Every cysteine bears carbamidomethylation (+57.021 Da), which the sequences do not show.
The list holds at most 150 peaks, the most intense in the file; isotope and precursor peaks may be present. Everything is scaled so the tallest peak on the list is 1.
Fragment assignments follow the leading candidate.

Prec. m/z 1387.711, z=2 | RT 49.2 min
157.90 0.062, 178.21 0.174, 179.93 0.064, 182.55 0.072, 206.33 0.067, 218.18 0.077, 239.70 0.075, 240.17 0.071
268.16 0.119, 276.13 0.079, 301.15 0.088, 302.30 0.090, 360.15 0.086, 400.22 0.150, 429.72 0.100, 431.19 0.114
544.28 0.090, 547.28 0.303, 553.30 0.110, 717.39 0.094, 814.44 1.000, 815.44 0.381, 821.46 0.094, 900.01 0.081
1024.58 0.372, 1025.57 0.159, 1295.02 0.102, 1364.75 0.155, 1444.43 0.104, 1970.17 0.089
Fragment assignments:
- 301.15: y(3)
- 400.22: y(4)
- 547.28: y(5)
- 717.39: y(7)
- 814.44: y(8)
- 1024.58: y(10)
- 276.13: b(2)
- 360.15: b(3)-NH3
- 431.19: b(4)-NH3
- 544.28: b(5)-NH3
- 268.16: internal LPG
- 815.44: y(8) 13C
- 1025.57: y(10) 13C
Leading candidate: QFTALGGELAAQYSALEPLPGIFVD(-18.01)GK (weak, 40%)
Precursor neutral mass: 2773.407 Da

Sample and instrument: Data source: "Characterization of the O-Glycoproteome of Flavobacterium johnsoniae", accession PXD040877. The sample was obtained from Flavobacterium johnsoniae UW101. The study characterises the O-glycoproteome of the gliding Bacteroidota bacterium Flavobacterium johnsoniae, identifying glycosylation sites and the major glycan structure. Cells were fractionated into membrane (cell envelope), soluble and culture fluid fractions. Each fraction was separated by SDS-PAGE into 12 bands and analysed. The sample: strain: UW101; material: soluble fraction; extract: SDS-PAGE gel bands, trypsin digest. The digesting enzyme was trypsin. Instrument used: Orbitrap Fusion Lumos.